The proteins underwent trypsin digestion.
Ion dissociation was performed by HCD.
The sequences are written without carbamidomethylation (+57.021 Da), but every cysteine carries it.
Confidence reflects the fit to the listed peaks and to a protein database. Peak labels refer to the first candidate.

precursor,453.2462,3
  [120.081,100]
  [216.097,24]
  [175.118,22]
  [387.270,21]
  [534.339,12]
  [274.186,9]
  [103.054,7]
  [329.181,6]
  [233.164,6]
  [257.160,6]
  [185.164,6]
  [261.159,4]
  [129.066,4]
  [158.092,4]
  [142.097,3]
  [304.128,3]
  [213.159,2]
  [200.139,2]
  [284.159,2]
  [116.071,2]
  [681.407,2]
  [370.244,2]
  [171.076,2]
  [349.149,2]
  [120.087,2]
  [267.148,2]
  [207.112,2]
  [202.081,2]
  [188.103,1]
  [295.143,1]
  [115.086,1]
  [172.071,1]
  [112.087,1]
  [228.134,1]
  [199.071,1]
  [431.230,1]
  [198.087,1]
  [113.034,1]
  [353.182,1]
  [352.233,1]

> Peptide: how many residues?
11 amino acid residues.

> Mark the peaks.
mz,ion
175.118,y1
274.186,y2
387.270,y3
534.339,y4
681.407,y5
216.097,b2
329.181,b3
158.092,y1-NH3
257.160,y2-NH3
370.244,y3-NH3
198.087,b2-H2O
199.071,b2-NH3
188.103,a2
185.164,internal LV-CO
200.139,internal NI-CO
202.081,internal SN
213.159,internal LV
228.134,internal NI
233.164,internal IF-CO
261.159,internal IF
267.148,internal FF-CO
295.143,internal FF
349.149,internal FSN
112.087,imm. R-NH3
120.081,imm. F

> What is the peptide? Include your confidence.
TNIFSNFFLVR
Estimated confidence: high

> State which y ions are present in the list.
y1, y2, y3, y4 and y5.